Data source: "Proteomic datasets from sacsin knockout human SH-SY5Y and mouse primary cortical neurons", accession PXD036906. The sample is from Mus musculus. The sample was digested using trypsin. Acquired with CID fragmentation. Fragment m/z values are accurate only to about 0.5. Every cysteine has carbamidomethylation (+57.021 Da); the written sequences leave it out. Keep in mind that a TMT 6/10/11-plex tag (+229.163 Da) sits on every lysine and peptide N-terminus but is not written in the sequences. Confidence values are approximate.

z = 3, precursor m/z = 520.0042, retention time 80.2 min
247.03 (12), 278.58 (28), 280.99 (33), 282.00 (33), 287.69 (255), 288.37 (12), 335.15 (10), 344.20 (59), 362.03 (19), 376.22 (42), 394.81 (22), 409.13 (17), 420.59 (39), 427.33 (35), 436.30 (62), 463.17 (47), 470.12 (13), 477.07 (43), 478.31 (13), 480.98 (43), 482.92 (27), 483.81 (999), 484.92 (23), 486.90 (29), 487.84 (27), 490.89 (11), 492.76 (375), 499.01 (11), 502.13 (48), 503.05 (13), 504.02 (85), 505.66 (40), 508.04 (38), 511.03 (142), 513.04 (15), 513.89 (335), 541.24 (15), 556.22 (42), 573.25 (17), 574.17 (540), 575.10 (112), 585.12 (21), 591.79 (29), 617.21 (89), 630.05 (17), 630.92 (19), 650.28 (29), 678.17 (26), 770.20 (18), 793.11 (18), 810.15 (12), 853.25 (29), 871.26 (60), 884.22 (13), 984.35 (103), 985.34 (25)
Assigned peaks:
y_3 2+ 287.69
y_4 2+ 344.20
y_1 376.22
y_5 2+ 394.81
b_6 2+ 436.30
y_2 477.07
b_7-H2O 2+ 483.81
b_7 2+ 492.76
p-H2O 3+ 513.89
y_3-H2O 556.22
y_3 574.17
y_3 isotope 575.10
b_9 2+ 591.79
b_6 871.26
b_7 984.35
b_7 isotope 985.34
Best candidate: ILNSLTLPTK, probability 0.99
Monoisotopic mass: 1556.9907 Da
Intensity explained: 72%